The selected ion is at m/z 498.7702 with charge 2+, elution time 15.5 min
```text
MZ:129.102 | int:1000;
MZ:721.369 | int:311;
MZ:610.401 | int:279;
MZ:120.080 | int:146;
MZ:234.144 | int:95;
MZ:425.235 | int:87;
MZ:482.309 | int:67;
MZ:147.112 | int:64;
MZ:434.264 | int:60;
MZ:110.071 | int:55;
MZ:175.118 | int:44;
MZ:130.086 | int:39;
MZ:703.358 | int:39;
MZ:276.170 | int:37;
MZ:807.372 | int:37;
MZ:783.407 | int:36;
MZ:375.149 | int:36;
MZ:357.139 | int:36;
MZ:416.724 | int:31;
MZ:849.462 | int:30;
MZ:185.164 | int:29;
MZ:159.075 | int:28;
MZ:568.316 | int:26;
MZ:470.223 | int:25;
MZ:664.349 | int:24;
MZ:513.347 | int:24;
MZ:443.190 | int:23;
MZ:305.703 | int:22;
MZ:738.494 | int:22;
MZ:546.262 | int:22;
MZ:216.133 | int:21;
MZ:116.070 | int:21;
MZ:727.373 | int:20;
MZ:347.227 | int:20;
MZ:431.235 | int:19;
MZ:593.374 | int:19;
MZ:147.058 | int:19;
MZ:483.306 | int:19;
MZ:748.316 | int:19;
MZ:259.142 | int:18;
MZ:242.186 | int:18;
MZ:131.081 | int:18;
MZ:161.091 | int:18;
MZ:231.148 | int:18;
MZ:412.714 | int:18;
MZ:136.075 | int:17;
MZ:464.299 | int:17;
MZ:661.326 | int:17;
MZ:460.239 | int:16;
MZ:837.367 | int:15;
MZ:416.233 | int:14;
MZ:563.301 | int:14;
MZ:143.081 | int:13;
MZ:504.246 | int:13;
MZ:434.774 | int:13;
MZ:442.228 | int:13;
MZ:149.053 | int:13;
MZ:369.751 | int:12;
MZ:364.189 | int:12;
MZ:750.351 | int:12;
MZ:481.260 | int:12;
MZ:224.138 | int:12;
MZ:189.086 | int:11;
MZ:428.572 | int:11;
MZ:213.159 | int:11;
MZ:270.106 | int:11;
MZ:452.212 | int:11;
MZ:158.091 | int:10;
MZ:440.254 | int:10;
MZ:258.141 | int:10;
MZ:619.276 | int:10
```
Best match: FKGTESISK
Assignment confidence: very strong, 99%
PTMs: none; Theoretical neutral mass: 995.5288 Da; Error: -2.9 ppm; Share of listed intensity explained: 61%; Cleavages seen: 8 of 8; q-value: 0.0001; From protein: Peptidyl-prolyl cis-trans isomerase FKBP3 (FKBP3, Q00688); Location: 72-80; Residues the ladder does not order: none
Annotation: 129.102 y1-H2O, 721.369 y7, 120.080 immonium F, 234.144 y2, 425.235 y8^2+, 147.112 y1, 434.264 y4, 130.086 y1-NH3, 703.358 y7-H2O, 276.170 b2, 375.149 int(GTES), 416.724 y8-NH3^2+, 849.462 y8, 664.349 y6, 216.133 y2-H2O, 347.227 y3, 259.142 b2-NH3, 563.301 y5

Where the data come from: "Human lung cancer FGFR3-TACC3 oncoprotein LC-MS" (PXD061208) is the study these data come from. Sample: Homo sapiens. Conditions of this sample: strain: A549; material: cell lysate immunoprecipitate; extract: anti-FLAG immunoprecipitation. Peptides were produced with trypsin as the protease. Instrument used: Orbitrap Exploris 480. Fragmentation used: HCD.